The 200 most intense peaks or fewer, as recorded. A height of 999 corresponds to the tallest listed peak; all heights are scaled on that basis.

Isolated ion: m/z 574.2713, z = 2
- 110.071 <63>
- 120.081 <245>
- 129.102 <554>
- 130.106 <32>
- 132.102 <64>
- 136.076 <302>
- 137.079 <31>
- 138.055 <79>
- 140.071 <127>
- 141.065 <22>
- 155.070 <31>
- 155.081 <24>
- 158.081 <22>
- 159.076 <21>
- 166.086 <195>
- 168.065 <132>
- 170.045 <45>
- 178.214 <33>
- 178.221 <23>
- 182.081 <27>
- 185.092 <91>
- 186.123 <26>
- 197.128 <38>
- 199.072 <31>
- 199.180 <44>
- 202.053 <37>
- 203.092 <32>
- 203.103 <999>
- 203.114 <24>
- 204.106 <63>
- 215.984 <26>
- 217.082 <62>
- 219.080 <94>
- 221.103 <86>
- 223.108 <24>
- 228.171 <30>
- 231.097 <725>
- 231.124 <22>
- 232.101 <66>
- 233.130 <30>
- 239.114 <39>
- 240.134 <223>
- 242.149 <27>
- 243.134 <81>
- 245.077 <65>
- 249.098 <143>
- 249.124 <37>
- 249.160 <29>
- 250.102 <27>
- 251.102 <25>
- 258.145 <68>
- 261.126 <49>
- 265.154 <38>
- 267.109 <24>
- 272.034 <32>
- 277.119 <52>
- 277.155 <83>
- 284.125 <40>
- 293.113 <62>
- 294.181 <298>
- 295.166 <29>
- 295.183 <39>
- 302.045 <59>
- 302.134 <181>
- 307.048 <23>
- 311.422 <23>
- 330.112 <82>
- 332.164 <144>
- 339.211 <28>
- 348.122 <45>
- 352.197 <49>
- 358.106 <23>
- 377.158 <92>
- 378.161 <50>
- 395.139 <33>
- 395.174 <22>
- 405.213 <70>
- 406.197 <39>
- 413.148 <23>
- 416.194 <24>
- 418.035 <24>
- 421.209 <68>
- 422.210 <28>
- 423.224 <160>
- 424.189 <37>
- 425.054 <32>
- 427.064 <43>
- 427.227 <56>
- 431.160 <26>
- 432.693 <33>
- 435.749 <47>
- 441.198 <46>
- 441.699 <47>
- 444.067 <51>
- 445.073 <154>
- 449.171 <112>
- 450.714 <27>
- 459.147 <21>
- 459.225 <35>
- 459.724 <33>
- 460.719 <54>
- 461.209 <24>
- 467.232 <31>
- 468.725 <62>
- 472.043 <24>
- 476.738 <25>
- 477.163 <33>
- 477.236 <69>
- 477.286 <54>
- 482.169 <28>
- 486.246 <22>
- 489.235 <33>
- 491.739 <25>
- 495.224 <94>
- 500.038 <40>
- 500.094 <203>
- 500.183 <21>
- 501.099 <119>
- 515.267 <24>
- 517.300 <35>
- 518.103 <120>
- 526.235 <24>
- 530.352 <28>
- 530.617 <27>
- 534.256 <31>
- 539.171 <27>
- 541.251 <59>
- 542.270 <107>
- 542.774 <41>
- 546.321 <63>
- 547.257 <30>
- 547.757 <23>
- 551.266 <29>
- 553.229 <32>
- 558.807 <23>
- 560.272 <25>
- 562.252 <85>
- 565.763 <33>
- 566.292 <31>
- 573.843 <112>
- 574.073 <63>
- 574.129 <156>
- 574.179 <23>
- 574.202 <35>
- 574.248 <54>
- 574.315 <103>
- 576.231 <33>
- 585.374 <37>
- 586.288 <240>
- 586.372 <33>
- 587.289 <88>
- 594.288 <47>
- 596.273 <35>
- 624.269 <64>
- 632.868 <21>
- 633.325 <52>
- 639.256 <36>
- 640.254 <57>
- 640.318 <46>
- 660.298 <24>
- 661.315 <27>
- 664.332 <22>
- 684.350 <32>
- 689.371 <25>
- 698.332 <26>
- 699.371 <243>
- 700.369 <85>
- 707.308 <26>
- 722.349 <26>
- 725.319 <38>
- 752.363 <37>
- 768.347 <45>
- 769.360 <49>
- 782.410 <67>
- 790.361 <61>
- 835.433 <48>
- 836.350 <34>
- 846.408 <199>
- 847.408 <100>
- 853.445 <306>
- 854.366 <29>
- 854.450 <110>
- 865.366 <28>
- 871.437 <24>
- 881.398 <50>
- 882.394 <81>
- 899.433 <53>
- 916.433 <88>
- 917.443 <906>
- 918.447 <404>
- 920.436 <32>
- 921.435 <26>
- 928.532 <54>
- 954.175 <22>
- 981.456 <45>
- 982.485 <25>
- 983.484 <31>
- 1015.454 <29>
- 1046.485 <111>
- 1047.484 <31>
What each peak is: 203.103 = a2, 917.443 = y7, 231.097 = b2, 918.447 = y7 13C, 853.445 = y7-CH4SO, 136.076 = Imm-Y, 294.181 = y2, 120.081 = Imm-F, 699.371 = y5, 586.288 = y4, 240.134 = int(EK-H2O), 846.408 = y6, 166.086 = y1, 302.134 = b3, 423.224 = y3, 332.164 = int(AM(ox)L), 449.171 = b4, 1046.485 = y8, 854.450 = y7-CH4SO 13C, 542.270 = parent-CH4SO^2, 847.408 = y6 13C, 495.224 = int(AM(ox)LY), 219.080 = int(AM(ox)), 587.289 = y4 13C, 562.252 = b5, 700.369 = y5 13C, 277.155 = y2-NH3, 330.112 = int(EAM(ox)-H2O), 405.213 = y3-H2O, 421.209 = int(YEK), 258.145 = int(EK), 782.410 = y6-CH4SO, 232.101 = b2 13C, 204.106 = a2 13C, 293.113 = int(YE), 790.361 = b7-CH4SO, 427.227 = y7-CH4SO^2, 899.433 = y7-H2O, 261.126 = int(M(ox)L), 348.122 = int(EAM(ox)), 542.774 = parent-CH4SO^2 13C, 284.125 = b3-H2O, 295.183 = y2 13C, 406.197 = y3-NH3, 725.319 = b6, 424.189 = int(M(ox)LY), 459.225 = y7^2, 836.350 = b7-H2O, 459.724 = y7^2 13C, 553.229 = int(M(ox)LYE), 1047.484 = y8 13C, 534.256 = a5, 983.484 = y8-CH4SO 13C, 137.079 = Imm-Y 13C, 233.130 = int(M(ox)L-CO), 854.366 = b7, 422.210 = int(YEK) 13C, 450.714 = y7-NH3^2, 661.315 = b6-CH4SO, 707.308 = b6-H2O, 431.160 = b4-H2O, 982.485 = y8-CH4SO, 461.209 = int(EAM(ox)L)
Rank 1: TEAM(ox)LYEKF - 99%
PTMs: oxidation on M4; Share of listed intensity explained: 55%; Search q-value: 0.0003; Precursor neutral mass: 1146.528 Da

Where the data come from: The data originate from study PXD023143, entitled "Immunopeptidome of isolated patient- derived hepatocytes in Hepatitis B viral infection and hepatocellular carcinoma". The sample originates from Homo sapiens. Sample details: extract: HLA-I bound peptides (immunoprecipitation). A protease was not used on the sample before the peptides were measured. MS/MS on Orbitrap Fusion Lumos, fragmentation by HCD.